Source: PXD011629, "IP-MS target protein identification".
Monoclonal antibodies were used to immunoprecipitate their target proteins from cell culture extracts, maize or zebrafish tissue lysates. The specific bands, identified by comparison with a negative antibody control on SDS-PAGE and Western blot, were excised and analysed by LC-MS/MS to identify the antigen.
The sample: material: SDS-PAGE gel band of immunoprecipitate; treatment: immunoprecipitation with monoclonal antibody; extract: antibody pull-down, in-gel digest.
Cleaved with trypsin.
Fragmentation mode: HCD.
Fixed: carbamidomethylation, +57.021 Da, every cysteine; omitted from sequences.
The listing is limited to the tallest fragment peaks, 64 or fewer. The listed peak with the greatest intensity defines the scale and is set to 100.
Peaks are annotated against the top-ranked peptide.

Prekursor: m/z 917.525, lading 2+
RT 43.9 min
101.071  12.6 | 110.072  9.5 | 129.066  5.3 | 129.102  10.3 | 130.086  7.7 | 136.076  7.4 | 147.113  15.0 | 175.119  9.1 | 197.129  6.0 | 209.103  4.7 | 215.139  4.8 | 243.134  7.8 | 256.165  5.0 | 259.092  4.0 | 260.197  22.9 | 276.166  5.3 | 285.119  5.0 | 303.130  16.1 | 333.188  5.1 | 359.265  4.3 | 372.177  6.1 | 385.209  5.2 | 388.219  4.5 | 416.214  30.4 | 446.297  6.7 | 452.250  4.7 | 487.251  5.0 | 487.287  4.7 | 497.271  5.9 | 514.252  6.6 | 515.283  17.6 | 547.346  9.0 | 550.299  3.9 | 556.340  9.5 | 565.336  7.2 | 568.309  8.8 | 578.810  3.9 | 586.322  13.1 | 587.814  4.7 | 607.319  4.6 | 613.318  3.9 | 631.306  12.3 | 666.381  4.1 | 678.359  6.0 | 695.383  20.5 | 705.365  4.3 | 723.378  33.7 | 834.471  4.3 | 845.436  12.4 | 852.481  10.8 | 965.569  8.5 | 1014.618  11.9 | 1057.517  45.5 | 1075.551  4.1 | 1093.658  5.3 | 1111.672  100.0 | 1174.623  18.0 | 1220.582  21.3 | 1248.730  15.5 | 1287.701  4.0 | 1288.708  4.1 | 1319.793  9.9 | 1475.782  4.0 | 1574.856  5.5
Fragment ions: y1 +K (147.11) | y2 +I (260.20) | y3 +V (359.27) | y4 +S (446.30) | y5 +T (547.35) | y10 (1014.62) | y11 +P (1111.67) | y11^2+ (556.34) | y12 +H (1248.73) | b3 +SSQ (303.13) | b4 +L (416.21) | b5 +V (515.28) | b6 +A (586.32) | b7 +H (723.38) | b11 (1075.55) | b12 +V (1174.62) | b12^2+ (587.81) | b13 +I (1287.70) | b15 +TS (1475.78) | b16 +V (1574.86) | y1-H2O (129.10) | y1-NH3 (130.09) | y11-H2O (1093.66) | b3-H2O (285.12) | b5-H2O (497.27) | b6-H2O (568.31) | b7-H2O (705.37) | b12-H2O^2+ (578.81) | a4 (388.22) | a5 (487.29) | a7 (695.38) | int. IT-H2O (197.13) | int. AH (209.10) | int. IT (215.14) | int. PPGTV (452.25) | int. PPGTVI (565.34) | immonium Q (101.07) | immonium H (110.07) | b13 iso1 (1288.71)
Interpretation: SSQLVAHPPGTVITSVIK
Conf.: 0.99
Could also be: none found
Modifications: none | Elemental formula: C82H140N22O25 | Monoisotopic mass: 1833.0360 Da | Explained intensity: 69% | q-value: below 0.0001 | Protein: ETS-related transcription factor Elf-1 (ELF1, P32519) | Position in protein: 541-558 | Species: Homo sapiens | Measured neutral mass: 1833.035 Da | Order not shown by the fragments: S1-Q3, P9-T11
Likely co-fragmented peptide: AALEEVYPDLTPEETR, 2+, precursor 916.95. Ions: y1 (175.12) | b3 (256.17) | y2 (276.17) | b4 (385.21) | b5 (514.25) | b6 (613.32) | y5 (631.31) | y7 (845.44) | y9 (1057.52) | y10 (1220.58)